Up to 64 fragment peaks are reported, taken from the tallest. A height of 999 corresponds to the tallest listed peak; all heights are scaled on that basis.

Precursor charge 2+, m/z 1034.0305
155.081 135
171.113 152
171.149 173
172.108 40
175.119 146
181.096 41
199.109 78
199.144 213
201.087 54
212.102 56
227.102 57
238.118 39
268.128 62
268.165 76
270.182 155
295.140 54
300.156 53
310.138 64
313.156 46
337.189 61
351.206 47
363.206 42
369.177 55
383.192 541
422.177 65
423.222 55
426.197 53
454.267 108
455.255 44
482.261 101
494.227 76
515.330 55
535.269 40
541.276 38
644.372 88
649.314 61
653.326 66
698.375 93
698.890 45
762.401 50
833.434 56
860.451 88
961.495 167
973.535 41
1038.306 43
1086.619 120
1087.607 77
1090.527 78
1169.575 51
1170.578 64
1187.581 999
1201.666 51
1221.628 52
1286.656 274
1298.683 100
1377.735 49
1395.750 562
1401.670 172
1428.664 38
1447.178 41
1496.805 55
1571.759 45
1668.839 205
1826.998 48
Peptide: VVAEPGLDVPEGAALNLSC[+57.0215]R
Posterior probability: 0.99
Modifications: carbamidomethylation on C19; Theoretical neutral mass: 2066.0466 Da; Mass error: -0.1 ppm; Bond coverage: 15 of 19
Assignments: 155.081 (PG internal); 171.113 (VA internal); 171.149 (a2+); 175.119 (y1+); 199.109 (EP-CO internal); 199.144 (b2+); 201.087 (AE internal); 227.102 (EP internal); 268.165 (PGL internal); 270.182 (b3+); 300.156 (VAE internal); 383.192 (PGLD internal); 422.177 (y3+); 426.197 (PEGAA internal); 482.261 (PGLDV internal); 535.269 (y4+); 649.314 (y5+); 762.401 (y6+); 833.434 (y7+); 961.495 (y9+); 1090.527 (y10+); 1169.575 (y11-H2O+); 1170.578 (y11-NH3+); 1187.581 (y11+); 1286.656 (y12+); 1401.670 (y13+); 1571.759 (y15+); 1668.839 (y16+)

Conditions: Sample conditions: run type: standard. The method of fragmentation was HCD. The sample consists of synthetic peptides.